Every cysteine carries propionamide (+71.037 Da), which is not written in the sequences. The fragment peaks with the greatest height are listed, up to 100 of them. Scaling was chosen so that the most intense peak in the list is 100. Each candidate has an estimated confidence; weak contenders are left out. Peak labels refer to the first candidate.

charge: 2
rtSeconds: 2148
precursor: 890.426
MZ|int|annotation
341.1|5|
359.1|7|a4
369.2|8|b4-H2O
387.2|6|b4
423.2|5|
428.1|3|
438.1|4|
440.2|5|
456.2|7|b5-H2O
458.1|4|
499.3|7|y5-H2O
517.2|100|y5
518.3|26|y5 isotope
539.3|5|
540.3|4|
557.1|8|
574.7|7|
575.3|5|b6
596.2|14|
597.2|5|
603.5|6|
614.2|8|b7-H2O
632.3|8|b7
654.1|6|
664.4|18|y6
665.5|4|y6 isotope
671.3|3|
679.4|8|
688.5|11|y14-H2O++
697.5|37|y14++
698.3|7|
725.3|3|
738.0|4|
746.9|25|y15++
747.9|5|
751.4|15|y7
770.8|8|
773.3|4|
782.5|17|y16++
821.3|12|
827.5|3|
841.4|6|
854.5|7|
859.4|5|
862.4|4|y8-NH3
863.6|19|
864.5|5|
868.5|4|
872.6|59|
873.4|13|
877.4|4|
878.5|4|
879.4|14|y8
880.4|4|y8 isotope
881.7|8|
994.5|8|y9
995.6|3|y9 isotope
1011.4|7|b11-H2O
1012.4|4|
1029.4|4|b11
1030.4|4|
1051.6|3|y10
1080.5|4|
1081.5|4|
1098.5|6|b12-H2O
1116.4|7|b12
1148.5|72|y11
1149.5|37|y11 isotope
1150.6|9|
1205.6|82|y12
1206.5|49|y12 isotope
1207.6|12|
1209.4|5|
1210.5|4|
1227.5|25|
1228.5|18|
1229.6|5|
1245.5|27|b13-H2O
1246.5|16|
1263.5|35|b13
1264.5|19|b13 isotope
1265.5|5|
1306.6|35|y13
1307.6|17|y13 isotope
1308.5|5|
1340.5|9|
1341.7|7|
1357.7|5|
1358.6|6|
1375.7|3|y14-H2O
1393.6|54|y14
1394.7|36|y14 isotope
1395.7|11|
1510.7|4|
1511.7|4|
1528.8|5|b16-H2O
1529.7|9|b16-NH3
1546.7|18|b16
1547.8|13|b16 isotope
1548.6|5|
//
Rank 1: ESAVSTGPGDQSFPSVSK [very high, 99%]
Mods: none
Theoretical neutral mass: 1778.8323 Da
Explained intensity: 67%
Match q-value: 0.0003
Observed mass: 1778.837 Da
Order not shown by the fragments: E1-S2, P14-V16, S17-K18

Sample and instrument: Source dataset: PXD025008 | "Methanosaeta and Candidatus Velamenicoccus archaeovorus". Sample conditions: run type: fraction series; organism: Methanosaeta and Candidatus Velamenicoccus archaeovorus (enrichment culture); material: cells; medium: methanogenic medium with limonene as carbon source; fraction: gel slice 02. Protein cleavage by trypsin. Acquired on LTQ Orbitrap Velos with CID. MS2 resolution: low (0.5 m/z tolerance).